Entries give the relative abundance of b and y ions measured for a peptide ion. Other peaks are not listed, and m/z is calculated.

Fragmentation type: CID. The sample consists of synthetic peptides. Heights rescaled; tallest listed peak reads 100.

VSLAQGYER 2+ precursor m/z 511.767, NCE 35
<peaks>
923.458; 17 y8
848.415; 4 b8
836.426; 65 y7
723.342; 95 y6
719.372; 5 b7
652.305; 97 y5
556.309; 3 b6
524.246; 100 y4
499.287; 37 b5
467.225; 17 y3
462.233; 32 y8^2
418.717; 90 y7^2
371.229; 34 b4
362.175; 2 y6^2
326.656; 7 y5^2
304.162; 12 y2
300.192; 15 b3
187.108; 21 b2
175.119; 5 y1
</peaks>

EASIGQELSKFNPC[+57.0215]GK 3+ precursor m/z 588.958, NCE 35
<peaks>
782.893; 15 y14^2
739.377; 7 y13^2
722.329; 6 y6
682.835; 100 y12^2
654.324; 10 y11^2
652.828; 2 b12^2
575.261; 12 y5
525.774; 6 y9^2
522.272; 12 b10^2
469.232; 8 y8^2
461.218; 24 y4
425.716; 5 y7^2
288.119; 1 b3
204.134; 1 y2
201.087; 1 b2
</peaks>

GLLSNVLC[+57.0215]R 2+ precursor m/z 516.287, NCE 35
<peaks>
861.461; 24 y7
857.455; 16 b8
748.377; 90 y6
697.424; 16 b7
661.345; 37 y5
584.340; 31 b6
547.302; 25 y4
487.776; 7 y8^2
485.272; 8 b5
448.234; 94 y3
431.234; 100 y7^2
374.692; 1 y6^2
371.229; 17 b4
335.150; 50 y2
284.197; 22 b3
175.119; 11 y1
171.113; 8 b2
</peaks>

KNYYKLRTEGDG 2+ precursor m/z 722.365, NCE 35
<peaks>
1315.628; 9 y11
1201.585; 16 y10
1067.600; 2 b8
1038.521; 21 y9
966.552; 3 b7
875.458; 19 y8
747.363; 18 y7
697.367; 12 b5
684.849; 85 b11^2
658.318; 100 y11^2
634.279; 23 y6
627.336; 6 b10^2
601.296; 7 y10^2
598.825; 27 b9^2
569.272; 6 b4
534.303; 2 b8^2
519.764; 5 y9^2
483.780; 15 b7^2
478.178; 3 y5
438.233; 2 y8^2
406.208; 4 b3
248.088; 2 y3
243.145; 2 b2
</peaks>

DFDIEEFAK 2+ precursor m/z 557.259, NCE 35
<peaks>
967.404; 12 b8
896.367; 4 b7
851.415; 100 y7
749.299; 6 b6
736.388; 31 y6
623.304; 62 y5
620.256; 9 b5
499.745; 15 y8^2
494.261; 18 y4
491.214; 24 b4
426.211; 6 y7^2
378.130; 33 b3
368.697; 2 y6^2
365.218; 7 y3
263.103; 26 b2
218.150; 4 y2
</peaks>

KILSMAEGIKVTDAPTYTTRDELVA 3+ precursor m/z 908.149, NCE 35
<peaks>
1554.856; 2 b15
1552.749; 6 y14
1457.803; 10 b14
1451.701; 4 y13
1386.766; 6 b13
1336.674; 25 y12
1317.196; 4 b24^2
1297.673; 40 y24^2
1267.662; 100 b23^2
1265.637; 52 y11
1241.131; 52 y23^2
1211.120; 23 b22^2
1184.589; 23 y22^2
1170.692; 4 b11
1168.584; 6 y10
1146.599; 17 b21^2
1141.073; 8 y21^2
1089.085; 8 b20^2
1075.552; 17 y20^2
1071.623; 6 b10
1067.537; 12 y9
1040.034; 8 y19^2
1011.035; 4 b19^2
975.513; 12 y18^2
960.511; 8 b18^2
947.002; 4 y17^2
943.528; 33 b9
890.460; 12 y16^2
830.444; 8 b8
828.455; 8 b16^2
826.412; 2 y15^2
803.426; 6 y7
777.932; 4 b15^2
773.423; 15 b7
729.405; 25 b14^2
702.378; 6 y6
693.887; 19 b13^2
668.841; 4 y12^2
644.380; 6 b6
636.373; 4 b12^2
633.322; 6 y11^2
585.849; 6 b11^2
573.343; 8 b5
355.270; 2 b3
</peaks>

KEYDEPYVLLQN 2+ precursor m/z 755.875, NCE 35
<peaks>
1378.689; 6 b11
1253.605; 2 y10
1250.630; 66 b10
1137.546; 80 b9
1090.542; 2 y9
1024.462; 100 b8
975.515; 6 y8
925.394; 20 b7
846.472; 50 y7
689.848; 50 b11^2
665.278; 54 b5
625.819; 44 b10^2
586.356; 14 y5
569.277; 22 b9^2
536.235; 8 b4
512.735; 3 b8^2
487.287; 35 y4
421.208; 2 b3
374.203; 19 y3
261.119; 16 y2
</peaks>

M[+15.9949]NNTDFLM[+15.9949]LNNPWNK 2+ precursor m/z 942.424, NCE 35
<peaks>
1737.736; 9 b14
1623.693; 10 b13
1622.763; 12 y13
1508.720; 27 y12
1437.614; 2 b12
1407.673; 32 y11
1340.561; 64 b11
1292.646; 46 y10
1226.518; 24 b10
1145.577; 55 y9
1112.475; 16 b9
1032.493; 77 y8
999.391; 16 b8
885.458; 61 y7
868.907; 10 y14^2
852.356; 18 b7
811.885; 5 y13^2
772.374; 53 y6
754.864; 2 y12^2
739.272; 12 b6
704.340; 4 y11^2
658.331; 48 y5
592.203; 16 b5
544.288; 100 y4
477.176; 7 b4
447.235; 7 y3
376.129; 5 b3
</peaks>

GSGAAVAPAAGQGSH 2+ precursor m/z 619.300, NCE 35
<peaks>
1082.522; 3 b14
965.480; 8 y11
938.469; 2 b12
894.443; 22 y10
795.374; 67 y9
753.389; 5 b10
724.337; 100 y8
682.352; 3 b9
627.284; 1 y7
611.315; 4 b8
590.789; 3 y14^2
556.247; 4 y6
547.273; 2 y13^2
518.762; 2 y12^2
514.262; 33 b7
485.210; 5 y5
483.244; 2 y11^2
443.225; 21 b6
398.191; 5 y9^2
344.156; 8 b5
300.130; 2 y3
273.119; 2 b4
</peaks>

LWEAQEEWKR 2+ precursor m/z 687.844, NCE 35
<peaks>
1200.568; 4 b9
1075.517; 100 y8
1072.473; 6 b8
946.474; 89 y7
886.394; 8 b7
875.437; 44 y6
757.352; 7 b6
747.378; 46 y5
631.302; 67 y9^2
628.309; 6 b5
618.336; 31 y4
538.262; 29 y8^2
500.250; 11 b4
489.293; 30 y3
473.741; 4 y7^2
438.222; 3 y6^2
429.213; 20 b3
303.214; 10 y2
300.171; 50 b2
</peaks>